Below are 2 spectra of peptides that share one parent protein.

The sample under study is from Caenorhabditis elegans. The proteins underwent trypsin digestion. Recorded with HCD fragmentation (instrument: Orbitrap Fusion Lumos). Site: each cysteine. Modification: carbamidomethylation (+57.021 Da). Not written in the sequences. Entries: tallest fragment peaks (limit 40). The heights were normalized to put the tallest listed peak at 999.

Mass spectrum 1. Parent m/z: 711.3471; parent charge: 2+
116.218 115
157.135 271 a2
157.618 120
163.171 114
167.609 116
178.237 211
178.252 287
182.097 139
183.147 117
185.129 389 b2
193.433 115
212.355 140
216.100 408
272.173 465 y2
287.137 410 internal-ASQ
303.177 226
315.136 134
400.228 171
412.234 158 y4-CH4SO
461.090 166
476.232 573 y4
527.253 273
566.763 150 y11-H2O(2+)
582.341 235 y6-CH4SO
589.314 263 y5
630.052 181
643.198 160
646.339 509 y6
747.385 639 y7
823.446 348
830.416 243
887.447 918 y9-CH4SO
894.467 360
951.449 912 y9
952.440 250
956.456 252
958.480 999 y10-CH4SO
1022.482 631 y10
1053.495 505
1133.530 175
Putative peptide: LASQAGM[Oxidation]TGIGM[Oxidation]PR
Estimated confidence: 0.99

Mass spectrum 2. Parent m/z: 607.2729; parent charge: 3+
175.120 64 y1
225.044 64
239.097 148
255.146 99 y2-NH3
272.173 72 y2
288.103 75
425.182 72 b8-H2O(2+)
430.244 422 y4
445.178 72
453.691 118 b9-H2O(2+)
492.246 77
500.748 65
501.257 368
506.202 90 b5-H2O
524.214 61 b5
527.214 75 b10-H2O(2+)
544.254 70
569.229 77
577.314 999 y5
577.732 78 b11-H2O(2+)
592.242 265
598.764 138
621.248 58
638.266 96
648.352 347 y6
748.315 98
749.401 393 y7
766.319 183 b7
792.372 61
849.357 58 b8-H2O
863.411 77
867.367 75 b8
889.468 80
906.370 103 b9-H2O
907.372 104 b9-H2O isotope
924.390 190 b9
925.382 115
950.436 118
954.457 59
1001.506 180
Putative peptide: EADHANQTGM[Oxidation]TAFGTPR
Estimated confidence: 0.99

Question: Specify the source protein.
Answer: Calponin-like protein OV9M (clik-1, Q23050).

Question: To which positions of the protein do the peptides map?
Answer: LASQAGMTGIGMPR (210-223), EADHANQTGMTAFGTPR (379-395).

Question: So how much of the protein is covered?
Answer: Out of 406 residues, 31; that is 8%.